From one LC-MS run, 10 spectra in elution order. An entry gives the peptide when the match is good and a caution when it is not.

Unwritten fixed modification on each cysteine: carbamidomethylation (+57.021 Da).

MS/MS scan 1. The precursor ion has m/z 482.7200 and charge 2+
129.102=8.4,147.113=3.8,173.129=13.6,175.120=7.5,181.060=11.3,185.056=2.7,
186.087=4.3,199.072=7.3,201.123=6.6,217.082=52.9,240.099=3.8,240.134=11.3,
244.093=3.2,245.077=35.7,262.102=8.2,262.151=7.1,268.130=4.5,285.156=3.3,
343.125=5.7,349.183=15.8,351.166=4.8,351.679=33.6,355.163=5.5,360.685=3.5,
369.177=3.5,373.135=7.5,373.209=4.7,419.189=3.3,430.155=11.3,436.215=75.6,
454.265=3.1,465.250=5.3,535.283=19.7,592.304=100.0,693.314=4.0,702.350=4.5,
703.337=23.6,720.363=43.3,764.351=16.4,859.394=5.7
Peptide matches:
1. DEQGVSSSR (confident, 99%)
Identified fragments:
129.102=8.4 [?],147.113=3.8 [?],173.129=13.6 [?],175.120=7.5 [y1],181.060=11.3 [?],185.056=2.7 [?],
186.087=4.3 [internal QG],199.072=7.3 [?],201.123=6.6 [?],217.082=52.9 [a2],240.099=3.8 [?],240.134=11.3 [?],
244.093=3.2 [internal SSS-H2O],245.077=35.7 [b2],262.102=8.2 [internal SSS],262.151=7.1 [y2],268.130=4.5 [?],285.156=3.3 [internal QGV],
343.125=5.7 [?],349.183=15.8 [y3],351.166=4.8 [?],351.679=33.6 [y7-H2O^2],355.163=5.5 [?],360.685=3.5 [y7^2],
369.177=3.5 [?],373.135=7.5 [b3],373.209=4.7 [?],419.189=3.3 [y4-NH3],430.155=11.3 [b4],436.215=75.6 [y4],
454.265=3.1 [?],465.250=5.3 [?],535.283=19.7 [y5],592.304=100.0 [y6],693.314=4.0 [?],702.350=4.5 [y7-H2O],
703.337=23.6 [y7-NH3],720.363=43.3 [y7],764.351=16.4 [?],859.394=5.7 [?]

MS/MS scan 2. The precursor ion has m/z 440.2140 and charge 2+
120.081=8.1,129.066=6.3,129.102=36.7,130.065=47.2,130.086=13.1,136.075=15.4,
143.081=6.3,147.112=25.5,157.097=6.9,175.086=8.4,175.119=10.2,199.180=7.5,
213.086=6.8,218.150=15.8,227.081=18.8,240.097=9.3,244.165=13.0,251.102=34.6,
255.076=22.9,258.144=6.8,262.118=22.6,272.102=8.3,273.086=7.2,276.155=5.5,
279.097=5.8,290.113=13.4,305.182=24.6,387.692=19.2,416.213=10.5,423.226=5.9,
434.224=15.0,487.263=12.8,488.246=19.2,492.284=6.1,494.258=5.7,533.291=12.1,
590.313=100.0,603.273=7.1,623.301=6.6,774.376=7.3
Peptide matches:
1. SW(+15.99)GVESAK (likely, 75%)
Identified fragments:
120.081=8.1 [?],129.066=6.3 [?],129.102=36.7 [y1-H2O],130.065=47.2 [?],130.086=13.1 [y1-NH3],136.075=15.4 [?],
143.081=6.3 [?],147.112=25.5 [y1],157.097=6.9 [internal GV],175.086=8.4 [?],175.119=10.2 [?],199.180=7.5 [?],
213.086=6.8 [?],218.150=15.8 [y2],227.081=18.8 [?],240.097=9.3 [?],244.165=13.0 [?],251.102=34.6 [?],
255.076=22.9 [?],258.144=6.8 [y5-H2O^2],262.118=22.6 [a2],272.102=8.3 [b2-H2O],273.086=7.2 [?],276.155=5.5 [?],
279.097=5.8 [?],290.113=13.4 [b2],305.182=24.6 [y3],387.692=19.2 [y7-H2O^2],416.213=10.5 [y4-H2O],423.226=5.9 [?],
434.224=15.0 [y4],487.263=12.8 [?],488.246=19.2 [?],492.284=6.1 [?],494.258=5.7 [?],533.291=12.1 [y5],
590.313=100.0 [y6],603.273=7.1 [?],623.301=6.6 [?],774.376=7.3 [y7-H2O]

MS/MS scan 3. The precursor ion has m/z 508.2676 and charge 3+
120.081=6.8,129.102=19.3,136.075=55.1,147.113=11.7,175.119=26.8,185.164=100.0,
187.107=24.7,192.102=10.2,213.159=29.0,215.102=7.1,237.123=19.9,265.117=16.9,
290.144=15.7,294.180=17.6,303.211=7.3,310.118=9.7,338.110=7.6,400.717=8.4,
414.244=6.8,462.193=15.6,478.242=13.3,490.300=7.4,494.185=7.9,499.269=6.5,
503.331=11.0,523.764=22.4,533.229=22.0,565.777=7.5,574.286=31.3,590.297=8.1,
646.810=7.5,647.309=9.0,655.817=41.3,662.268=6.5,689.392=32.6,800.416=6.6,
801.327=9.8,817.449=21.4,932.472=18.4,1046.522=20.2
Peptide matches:
1. LVYTNDQGETVKGV (likely, 75%)
Identified fragments:
120.081=6.8 [?],129.102=19.3 [?],136.075=55.1 [imm(Y)],147.113=11.7 [?],175.119=26.8 [?],185.164=100.0 [a2],
187.107=24.7 [?],192.102=10.2 [?],213.159=29.0 [b2],215.102=7.1 [?],237.123=19.9 [?],265.117=16.9 [?],
290.144=15.7 [?],294.180=17.6 [?],303.211=7.3 [?],310.118=9.7 [?],338.110=7.6 [?],400.717=8.4 [y8-NH3^2],
414.244=6.8 [?],462.193=15.6 [?],478.242=13.3 [?],490.300=7.4 [?],494.185=7.9 [?],499.269=6.5 [?],
503.331=11.0 [y5],523.764=22.4 [y10^2],533.229=22.0 [?],565.777=7.5 [y11-NH3^2],574.286=31.3 [y11^2],590.297=8.1 [?],
646.810=7.5 [y12-H2O^2],647.309=9.0 [y12-NH3^2],655.817=41.3 [y12^2],662.268=6.5 [?],689.392=32.6 [y7],800.416=6.6 [y8-NH3],
801.327=9.8 [?],817.449=21.4 [y8],932.472=18.4 [y9],1046.522=20.2 [y10]

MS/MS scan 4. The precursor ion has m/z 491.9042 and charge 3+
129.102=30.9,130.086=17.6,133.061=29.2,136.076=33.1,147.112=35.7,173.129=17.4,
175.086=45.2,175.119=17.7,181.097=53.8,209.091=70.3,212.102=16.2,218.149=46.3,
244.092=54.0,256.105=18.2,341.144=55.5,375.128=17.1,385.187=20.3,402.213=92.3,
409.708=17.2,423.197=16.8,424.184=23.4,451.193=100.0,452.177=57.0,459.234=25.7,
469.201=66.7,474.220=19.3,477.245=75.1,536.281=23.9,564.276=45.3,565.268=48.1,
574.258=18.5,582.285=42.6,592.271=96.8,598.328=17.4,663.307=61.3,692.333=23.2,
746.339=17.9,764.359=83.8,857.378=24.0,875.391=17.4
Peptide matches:
1. QPDQLQTADGW(+15.99)AK (likely, 75%)
Identified fragments:
129.102=30.9 [y1-H2O],130.086=17.6 [y1-NH3],133.061=29.2 [?],136.076=33.1 [?],147.112=35.7 [y1],173.129=17.4 [?],
175.086=45.2 [?],175.119=17.7 [?],181.097=53.8 [?],209.091=70.3 [b2-NH3],212.102=16.2 [?],218.149=46.3 [y2],
244.092=54.0 [internal DQ],256.105=18.2 [?],341.144=55.5 [b3],375.128=17.1 [internal DGW(+15.99)],385.187=20.3 [?],402.213=92.3 [y3-H2O],
409.708=17.2 [?],423.197=16.8 [?],424.184=23.4 [?],451.193=100.0 [b4-H2O],452.177=57.0 [b4-NH3],459.234=25.7 [y4-H2O],
469.201=66.7 [b4],474.220=19.3 [?],477.245=75.1 [y4],536.281=23.9 [?],564.276=45.3 [b5-H2O],565.268=48.1 [?],
574.258=18.5 [y5-H2O],582.285=42.6 [b5],592.271=96.8 [y5],598.328=17.4 [?],663.307=61.3 [y6],692.333=23.2 [b6-H2O],
746.339=17.9 [y7-H2O],764.359=83.8 [y7],857.378=24.0 [?],875.391=17.4 [y8-NH3]

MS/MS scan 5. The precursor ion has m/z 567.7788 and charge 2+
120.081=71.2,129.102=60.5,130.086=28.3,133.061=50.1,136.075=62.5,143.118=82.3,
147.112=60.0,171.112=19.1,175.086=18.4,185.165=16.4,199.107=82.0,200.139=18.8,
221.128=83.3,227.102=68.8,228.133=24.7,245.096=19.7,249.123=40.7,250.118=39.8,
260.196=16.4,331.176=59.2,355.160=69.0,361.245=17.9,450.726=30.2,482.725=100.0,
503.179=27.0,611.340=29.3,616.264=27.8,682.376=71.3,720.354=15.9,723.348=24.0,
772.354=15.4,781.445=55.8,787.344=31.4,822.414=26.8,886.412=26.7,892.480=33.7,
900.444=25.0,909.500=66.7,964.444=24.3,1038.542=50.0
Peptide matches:
1. GIPM(+15.99)EELW(+15.99)K (unlikely, 35%)
Identified fragments:
120.081=71.2 [?],129.102=60.5 [y1-H2O],130.086=28.3 [y1-NH3],133.061=50.1 [?],136.075=62.5 [?],143.118=82.3 [a2],
147.112=60.0 [y1],171.112=19.1 [b2],175.086=18.4 [?],185.165=16.4 [?],199.107=82.0 [?],200.139=18.8 [?],
221.128=83.3 [?],227.102=68.8 [?],228.133=24.7 [?],245.096=19.7 [?],249.123=40.7 [?],250.118=39.8 [?],
260.196=16.4 [?],331.176=59.2 [y2-H2O],355.160=69.0 [?],361.245=17.9 [?],450.726=30.2 [y7-CH4SO^2],482.725=100.0 [y7^2],
503.179=27.0 [?],611.340=29.3 [?],616.264=27.8 [?],682.376=71.3 [?],720.354=15.9 [y5],723.348=24.0 [?],
772.354=15.4 [?],781.445=55.8 [?],787.344=31.4 [?],822.414=26.8 [?],886.412=26.7 [?],892.480=33.7 [?],
900.444=25.0 [y7-CH4SO],909.500=66.7 [?],964.444=24.3 [y7],1038.542=50.0 [?]

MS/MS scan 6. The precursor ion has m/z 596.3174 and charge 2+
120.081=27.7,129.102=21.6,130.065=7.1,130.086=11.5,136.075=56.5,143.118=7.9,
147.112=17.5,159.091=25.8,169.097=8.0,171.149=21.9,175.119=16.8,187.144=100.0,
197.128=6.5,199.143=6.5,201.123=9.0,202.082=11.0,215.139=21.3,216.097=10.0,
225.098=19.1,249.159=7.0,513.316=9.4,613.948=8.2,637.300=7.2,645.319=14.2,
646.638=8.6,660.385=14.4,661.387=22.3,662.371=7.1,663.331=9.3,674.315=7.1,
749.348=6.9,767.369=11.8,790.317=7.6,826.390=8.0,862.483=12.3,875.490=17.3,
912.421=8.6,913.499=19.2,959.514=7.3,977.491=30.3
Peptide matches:
1. DSIDVFVAAPR with an M+2 precursor (likely, 70%)
Identified fragments:
120.081=27.7 [imm(F)],129.102=21.6 [?],130.065=7.1 [?],130.086=11.5 [?],136.075=56.5 [?],143.118=7.9 [?],
147.112=17.5 [?],159.091=25.8 [?],169.097=8.0 [?],171.149=21.9 [?],175.119=16.8 [y1],187.144=100.0 [?],
197.128=6.5 [?],199.143=6.5 [?],201.123=9.0 [?],202.082=11.0 [?],215.139=21.3 [?],216.097=10.0 [?],
225.098=19.1 [?],249.159=7.0 [?],513.316=9.4 [y5],613.948=8.2 [?],637.300=7.2 [?],645.319=14.2 [?],
646.638=8.6 [?],660.385=14.4 [y6],661.387=22.3 [y6 isotope],662.371=7.1 [?],663.331=9.3 [?],674.315=7.1 [?],
749.348=6.9 [?],767.369=11.8 [?],790.317=7.6 [?],826.390=8.0 [?],862.483=12.3 [?],875.490=17.3 [?],
912.421=8.6 [?],913.499=19.2 [?],959.514=7.3 [?],977.491=30.3 [?]

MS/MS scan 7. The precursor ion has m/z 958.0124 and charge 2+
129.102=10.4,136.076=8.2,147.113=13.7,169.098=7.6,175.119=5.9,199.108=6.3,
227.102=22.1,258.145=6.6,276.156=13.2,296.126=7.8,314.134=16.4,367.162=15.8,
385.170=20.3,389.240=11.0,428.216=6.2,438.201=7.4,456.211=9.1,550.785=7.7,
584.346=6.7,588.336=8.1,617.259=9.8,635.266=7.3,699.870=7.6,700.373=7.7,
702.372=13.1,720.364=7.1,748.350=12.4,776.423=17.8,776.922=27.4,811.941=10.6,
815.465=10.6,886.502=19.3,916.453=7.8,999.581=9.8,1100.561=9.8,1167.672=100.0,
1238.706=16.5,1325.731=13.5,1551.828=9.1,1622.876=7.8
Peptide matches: no confident match

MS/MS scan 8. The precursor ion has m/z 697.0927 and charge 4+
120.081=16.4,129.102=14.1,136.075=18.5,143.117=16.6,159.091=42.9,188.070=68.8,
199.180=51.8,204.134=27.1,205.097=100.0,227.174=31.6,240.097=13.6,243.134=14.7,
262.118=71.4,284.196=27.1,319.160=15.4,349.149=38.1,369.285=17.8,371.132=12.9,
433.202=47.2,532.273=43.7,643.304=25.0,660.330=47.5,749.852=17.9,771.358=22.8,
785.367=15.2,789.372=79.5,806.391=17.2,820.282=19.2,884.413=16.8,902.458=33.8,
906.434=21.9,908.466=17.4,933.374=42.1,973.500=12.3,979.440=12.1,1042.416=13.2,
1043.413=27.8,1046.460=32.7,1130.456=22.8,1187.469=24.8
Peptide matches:
1. LLGIEDADTPSRDDLAEALEQVNDGK with an M+1 precursor (probable, 90%)
Identified fragments:
120.081=16.4 [?],129.102=14.1 [y1-H2O],136.075=18.5 [?],143.117=16.6 [?],159.091=42.9 [?],188.070=68.8 [?],
199.180=51.8 [a2],204.134=27.1 [y2],205.097=100.0 [?],227.174=31.6 [b2],240.097=13.6 [?],243.134=14.7 [internal IE],
262.118=71.4 [?],284.196=27.1 [b3],319.160=15.4 [y3],349.149=38.1 [?],369.285=17.8 [?],371.132=12.9 [?],
433.202=47.2 [y4],532.273=43.7 [y5],643.304=25.0 [y6-NH3],660.330=47.5 [y6],749.852=17.9 [b14^2],771.358=22.8 [y7-H2O],
785.367=15.2 [?],789.372=79.5 [y7],806.391=17.2 [b15^2],820.282=19.2 [?],884.413=16.8 [?],902.458=33.8 [y8],
906.434=21.9 [b17^2],908.466=17.4 [?],933.374=42.1 [?],973.500=12.3 [y9],979.440=12.1 [?],1042.416=13.2 [?],
1043.413=27.8 [?],1046.460=32.7 [?],1130.456=22.8 [?],1187.469=24.8 [?]

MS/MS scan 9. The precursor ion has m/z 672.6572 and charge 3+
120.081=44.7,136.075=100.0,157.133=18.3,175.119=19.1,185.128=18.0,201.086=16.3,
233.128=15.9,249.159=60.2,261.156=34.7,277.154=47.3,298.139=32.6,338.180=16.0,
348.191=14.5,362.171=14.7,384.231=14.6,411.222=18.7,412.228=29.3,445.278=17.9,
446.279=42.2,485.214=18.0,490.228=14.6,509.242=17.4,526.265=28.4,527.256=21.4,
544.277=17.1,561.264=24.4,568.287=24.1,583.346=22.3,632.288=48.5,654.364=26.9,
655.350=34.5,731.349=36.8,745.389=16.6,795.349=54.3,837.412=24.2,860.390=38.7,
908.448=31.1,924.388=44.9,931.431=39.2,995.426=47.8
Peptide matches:
1. YLAPYTGAALAEYFM(+15.99)YR (confident, 99%)
Identified fragments:
120.081=44.7 [imm(F)],136.075=100.0 [imm(Y)],157.133=18.3 [internal LA-CO],175.119=19.1 [y1],185.128=18.0 [internal LA],201.086=16.3 [internal AE],
233.128=15.9 [?],249.159=60.2 [a2],261.156=34.7 [?],277.154=47.3 [b2],298.139=32.6 [?],338.180=16.0 [y2],
348.191=14.5 [b3],362.171=14.7 [internal PYT],384.231=14.6 [?],411.222=18.7 [?],412.228=29.3 [?],445.278=17.9 [?],
446.279=42.2 [?],485.214=18.0 [y3],490.228=14.6 [internal PYTGA],509.242=17.4 [?],526.265=28.4 [?],527.256=21.4 [?],
544.277=17.1 [?],561.264=24.4 [internal PYTGAA],568.287=24.1 [y4-CH4SO],583.346=22.3 [?],632.288=48.5 [y4],654.364=26.9 [?],
655.350=34.5 [?],731.349=36.8 [y5-CH4SO],745.389=16.6 [?],795.349=54.3 [y5],837.412=24.2 [b8],860.390=38.7 [y6-CH4SO],
908.448=31.1 [b9],924.388=44.9 [y6],931.431=39.2 [y7-CH4SO],995.426=47.8 [y7]

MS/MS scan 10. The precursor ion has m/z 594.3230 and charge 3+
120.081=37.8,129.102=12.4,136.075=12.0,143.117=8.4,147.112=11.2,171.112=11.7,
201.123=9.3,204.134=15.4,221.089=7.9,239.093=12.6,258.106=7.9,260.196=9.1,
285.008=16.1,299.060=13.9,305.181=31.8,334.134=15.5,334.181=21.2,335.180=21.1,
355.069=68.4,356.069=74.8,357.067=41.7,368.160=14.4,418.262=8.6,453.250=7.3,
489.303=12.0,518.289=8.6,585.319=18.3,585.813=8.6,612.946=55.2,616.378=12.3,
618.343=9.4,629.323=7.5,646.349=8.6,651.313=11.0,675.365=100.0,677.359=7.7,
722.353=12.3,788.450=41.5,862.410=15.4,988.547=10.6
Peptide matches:
1. VAM(+31.99)IGFAASLLGEALTGK (probable, 85%)
Identified fragments:
120.081=37.8 [imm(F)],129.102=12.4 [y1-H2O],136.075=12.0 [?],143.117=8.4 [a2],147.112=11.2 [y1],171.112=11.7 [b2],
201.123=9.3 [y4-NH3^2],204.134=15.4 [y2],221.089=7.9 [?],239.093=12.6 [?],258.106=7.9 [internal GEA],260.196=9.1 [?],
285.008=16.1 [?],299.060=13.9 [?],305.181=31.8 [y3],334.134=15.5 [?],334.181=21.2 [?],335.180=21.1 [?],
355.069=68.4 [?],356.069=74.8 [?],357.067=41.7 [?],368.160=14.4 [?],418.262=8.6 [y4],453.250=7.3 [?],
489.303=12.0 [y5],518.289=8.6 [?],585.319=18.3 [?],585.813=8.6 [?],612.946=55.2 [?],616.378=12.3 [?],
618.343=9.4 [y6],629.323=7.5 [?],646.349=8.6 [?],651.313=11.0 [b6],675.365=100.0 [y7],677.359=7.7 [?],
722.353=12.3 [b7],788.450=41.5 [y8],862.410=15.4 [b9-H2O],988.547=10.6 [?]

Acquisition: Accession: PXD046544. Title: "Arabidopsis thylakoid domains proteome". Taxonomy: Arabidopsis thaliana. The sample: strain: Col-0; genotype: wild type; material: thylakoid stroma lamellae fraction. The sample was digested using trypsin. Instrument used: Q Exactive. Fragmentation used: HCD.